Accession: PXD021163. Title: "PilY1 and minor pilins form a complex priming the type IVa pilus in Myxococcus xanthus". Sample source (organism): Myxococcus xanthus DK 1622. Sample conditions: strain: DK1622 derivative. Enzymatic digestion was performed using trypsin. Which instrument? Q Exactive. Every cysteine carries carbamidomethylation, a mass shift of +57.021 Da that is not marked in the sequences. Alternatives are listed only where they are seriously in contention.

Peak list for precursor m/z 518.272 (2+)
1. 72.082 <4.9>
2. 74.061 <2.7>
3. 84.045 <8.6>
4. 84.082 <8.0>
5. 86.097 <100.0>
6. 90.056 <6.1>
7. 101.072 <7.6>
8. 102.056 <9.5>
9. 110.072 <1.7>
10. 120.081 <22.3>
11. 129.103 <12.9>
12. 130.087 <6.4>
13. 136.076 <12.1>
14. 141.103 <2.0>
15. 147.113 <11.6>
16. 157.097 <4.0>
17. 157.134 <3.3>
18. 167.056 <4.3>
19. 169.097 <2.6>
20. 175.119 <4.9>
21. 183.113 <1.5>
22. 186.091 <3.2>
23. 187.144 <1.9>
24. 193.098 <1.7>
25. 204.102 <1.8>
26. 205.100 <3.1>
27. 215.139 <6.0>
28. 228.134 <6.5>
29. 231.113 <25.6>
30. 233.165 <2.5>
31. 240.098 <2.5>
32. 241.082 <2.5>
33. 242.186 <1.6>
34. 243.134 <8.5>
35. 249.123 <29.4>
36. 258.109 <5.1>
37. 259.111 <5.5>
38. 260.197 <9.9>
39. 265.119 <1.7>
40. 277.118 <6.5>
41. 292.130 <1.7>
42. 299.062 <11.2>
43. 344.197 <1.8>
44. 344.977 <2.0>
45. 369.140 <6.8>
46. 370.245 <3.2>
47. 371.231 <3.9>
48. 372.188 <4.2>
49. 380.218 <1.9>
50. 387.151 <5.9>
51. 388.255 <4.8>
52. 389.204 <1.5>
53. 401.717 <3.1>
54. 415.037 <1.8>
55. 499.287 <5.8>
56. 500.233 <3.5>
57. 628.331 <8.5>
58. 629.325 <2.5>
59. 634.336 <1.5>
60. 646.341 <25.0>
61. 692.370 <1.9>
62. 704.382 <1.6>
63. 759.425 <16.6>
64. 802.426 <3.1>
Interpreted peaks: 147.113 y1, 260.197 y2, 388.255 y3, 646.341 y5, 759.425 y6, 380.218 y6^2+, 277.118 b2, 129.103 y1-H2O, 130.087 y1-NH3, 242.186 y2-H2O, 370.245 y3-H2O, 371.231 y3-NH3, 499.287 y4-H2O, 628.331 y5-H2O, 259.111 b2-H2O, 372.188 b3-H2O, 102.056 a1, 249.123 a2, 215.139 LE-CO internal, 240.098 EQ-H2O internal, 243.134 LE internal, 258.109 EQ internal, 369.140 EEQ-H2O internal, 387.151 EEQ internal, 500.233 LEEQ internal, 84.045 imm(E-H2O), 84.082 imm(K-NH3), 86.097 imm(L/I), 101.072 imm(Q), 120.081 imm(F)
Ranked matches: {"EFLEEQLK": "almost certain"}
Elemental formula: C47H74N10O16
Theoretical neutral mass: 1034.5284 Da
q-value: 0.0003
Taxon: Myxococcus xanthus
Observed mass: 1034.529 Da
Residues the ladder does not order: E1-F2